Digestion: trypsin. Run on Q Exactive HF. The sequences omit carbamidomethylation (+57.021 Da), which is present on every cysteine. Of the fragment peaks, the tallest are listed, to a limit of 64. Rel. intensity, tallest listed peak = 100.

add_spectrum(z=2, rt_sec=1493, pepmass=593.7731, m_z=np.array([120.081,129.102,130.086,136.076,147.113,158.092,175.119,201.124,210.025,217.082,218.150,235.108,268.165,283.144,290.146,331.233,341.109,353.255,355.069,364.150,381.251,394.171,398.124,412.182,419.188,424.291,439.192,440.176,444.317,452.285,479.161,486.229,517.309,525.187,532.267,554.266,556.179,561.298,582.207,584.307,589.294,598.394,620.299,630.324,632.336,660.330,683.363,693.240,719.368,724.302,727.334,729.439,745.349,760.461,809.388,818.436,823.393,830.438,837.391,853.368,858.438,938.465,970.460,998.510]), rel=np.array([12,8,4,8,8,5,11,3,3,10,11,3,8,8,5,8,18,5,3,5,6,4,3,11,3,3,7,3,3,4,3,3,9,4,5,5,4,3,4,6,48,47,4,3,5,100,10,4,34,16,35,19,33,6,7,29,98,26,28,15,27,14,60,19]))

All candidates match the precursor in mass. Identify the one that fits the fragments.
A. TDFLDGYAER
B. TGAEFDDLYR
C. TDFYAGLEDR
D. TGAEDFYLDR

Answer: C

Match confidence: 0.99
Identified fragments: 120.08 (imm. F), 136.08 (imm. Y), 158.09 (y1-NH3), 175.12 (y1), 217.08 (b2), 235.11 (int. YA), 290.15 (y2), 364.15 (b3), 419.19 (y3), 532.27 (y4), 589.29 (y5), 660.33 (y6), 823.39 (y7), 970.46 (y8)
Probable co-eluting peptide: RDDVTASLVVSDQTLR (3+), giving 486.23 (b4), 517.31 (y4), 632.34 (y5), 719.37 (y6), 745.35 (b7), 818.44 (y7)